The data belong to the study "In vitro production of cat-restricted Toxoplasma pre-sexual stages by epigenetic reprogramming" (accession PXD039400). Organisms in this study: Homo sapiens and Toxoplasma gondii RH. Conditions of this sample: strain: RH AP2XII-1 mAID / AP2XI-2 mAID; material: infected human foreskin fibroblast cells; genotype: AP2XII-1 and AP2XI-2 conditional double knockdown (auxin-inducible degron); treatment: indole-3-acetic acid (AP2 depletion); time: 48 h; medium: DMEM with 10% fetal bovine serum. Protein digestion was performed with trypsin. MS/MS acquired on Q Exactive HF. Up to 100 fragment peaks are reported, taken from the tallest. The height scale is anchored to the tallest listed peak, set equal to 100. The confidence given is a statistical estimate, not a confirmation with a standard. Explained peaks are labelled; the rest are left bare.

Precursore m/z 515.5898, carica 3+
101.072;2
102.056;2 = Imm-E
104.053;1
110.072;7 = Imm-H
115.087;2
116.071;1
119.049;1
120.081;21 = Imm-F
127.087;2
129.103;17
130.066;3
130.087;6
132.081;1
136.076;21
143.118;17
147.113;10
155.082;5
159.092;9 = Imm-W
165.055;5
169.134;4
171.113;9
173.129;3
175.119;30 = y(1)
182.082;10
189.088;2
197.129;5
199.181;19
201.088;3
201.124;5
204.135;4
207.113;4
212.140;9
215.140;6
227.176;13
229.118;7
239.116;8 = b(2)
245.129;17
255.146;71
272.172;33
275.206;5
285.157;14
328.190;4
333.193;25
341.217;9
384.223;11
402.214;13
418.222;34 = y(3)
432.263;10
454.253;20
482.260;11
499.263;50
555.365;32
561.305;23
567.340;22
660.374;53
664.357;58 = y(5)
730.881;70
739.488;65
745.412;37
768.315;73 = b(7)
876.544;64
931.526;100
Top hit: THVDDAELFVGWR (confidence 90%)
Elemental formula: C70H101N19O21 | Calculated monoisotopic mass: 1543.7419 Da | Precursor error: +3.6 ppm | Explained intensity: 20% | Bond coverage: 5 of 12 | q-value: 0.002 | Precursor neutral mass: 1543.748 Da